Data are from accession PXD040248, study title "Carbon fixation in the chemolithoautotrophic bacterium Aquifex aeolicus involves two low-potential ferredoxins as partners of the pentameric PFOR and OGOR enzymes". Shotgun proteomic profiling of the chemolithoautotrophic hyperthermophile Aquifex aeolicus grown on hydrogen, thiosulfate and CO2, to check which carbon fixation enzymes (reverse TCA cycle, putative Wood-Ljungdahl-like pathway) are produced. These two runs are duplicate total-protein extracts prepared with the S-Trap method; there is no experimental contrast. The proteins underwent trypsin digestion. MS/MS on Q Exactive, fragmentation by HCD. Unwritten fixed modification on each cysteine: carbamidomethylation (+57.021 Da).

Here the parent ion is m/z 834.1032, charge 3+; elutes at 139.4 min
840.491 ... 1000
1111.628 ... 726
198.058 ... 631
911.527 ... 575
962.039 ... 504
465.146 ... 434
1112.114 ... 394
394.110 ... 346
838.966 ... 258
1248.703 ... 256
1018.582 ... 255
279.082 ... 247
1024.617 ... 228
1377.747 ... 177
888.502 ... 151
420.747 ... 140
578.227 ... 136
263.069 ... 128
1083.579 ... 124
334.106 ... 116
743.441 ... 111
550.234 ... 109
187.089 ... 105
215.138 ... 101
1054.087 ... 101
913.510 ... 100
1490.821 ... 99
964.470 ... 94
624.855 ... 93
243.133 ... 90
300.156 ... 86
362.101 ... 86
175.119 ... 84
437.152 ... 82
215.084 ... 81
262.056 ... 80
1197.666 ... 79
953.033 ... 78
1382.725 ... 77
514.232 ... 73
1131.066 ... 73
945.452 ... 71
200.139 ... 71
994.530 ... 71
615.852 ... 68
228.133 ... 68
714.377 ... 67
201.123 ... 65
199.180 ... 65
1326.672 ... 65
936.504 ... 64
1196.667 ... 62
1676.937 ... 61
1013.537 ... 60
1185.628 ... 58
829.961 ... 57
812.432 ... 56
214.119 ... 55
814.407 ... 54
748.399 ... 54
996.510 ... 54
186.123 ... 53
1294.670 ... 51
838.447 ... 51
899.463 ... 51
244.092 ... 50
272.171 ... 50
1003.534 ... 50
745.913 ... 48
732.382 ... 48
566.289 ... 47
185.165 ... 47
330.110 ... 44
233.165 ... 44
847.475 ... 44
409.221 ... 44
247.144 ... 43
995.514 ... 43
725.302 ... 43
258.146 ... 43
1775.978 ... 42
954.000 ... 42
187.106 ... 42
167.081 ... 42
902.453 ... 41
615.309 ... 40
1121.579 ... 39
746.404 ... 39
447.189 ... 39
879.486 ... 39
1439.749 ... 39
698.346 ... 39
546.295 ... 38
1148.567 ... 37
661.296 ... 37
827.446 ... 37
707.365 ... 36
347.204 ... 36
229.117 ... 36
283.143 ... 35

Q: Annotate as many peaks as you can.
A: y1 +R = 175.119 | y3 +AT = 347.204 | y7 = 743.441 | y8 +P = 840.491 | y8^2 = 420.747 | y9 +A = 911.527 | y10 +I = 1024.617 | y11 +S = 1111.628 | y12 +H = 1248.703 | y12^2 = 624.855 | y13 +E = 1377.747 | y14 +I = 1490.821 | y14^2 = 745.913 | y16 +SV = 1676.937 | y16^2 = 838.966 | y17 +V = 1775.978 | y17^2 = 888.502 | y18^2 +F = 962.039 | y19^2 +I = 1018.582 | y20^2 +A = 1054.087 | b2 +MM(ox) = 279.082 | b3 +D = 394.110 | b4 +A = 465.146 | b5 +I = 578.227 | b6 +F = 725.302 | y12-H2O^2 = 615.852 | y16-H2O^2 = 829.961 | y17-H2O^2 = 879.486 | y18-H2O^2 = 953.033 | b2-CH4SO = 215.084 | b3-CH4SO = 330.110 | b5-CH4SO = 514.232 | b6-CH4SO = 661.296 | a4 = 437.152 | a5 = 550.234 | int. VS = 187.106 | int. SI = 201.123 | int. IE-CO = 215.138 | int. IE = 243.133 | int. FV = 247.144 | int. M(ox)D = 263.069 | int. DAI = 300.156 | int. M(ox)DA = 334.106 | int. HSIA = 409.221 | int. M(ox)DAI = 447.189

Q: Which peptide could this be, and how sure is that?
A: MM(ox)DAIFVSVIEHSIAPPSVIATR
P(correct): 0.85
Could also be: M(ox)MDAIFVSVIEHSIAPPSVIATR (prob. 0.15)

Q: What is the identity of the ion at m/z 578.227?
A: What appears at m/z 578.227 is b5, namely the first 5 residues (MMDAI), charge 1+.

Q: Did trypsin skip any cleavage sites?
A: No site was missed.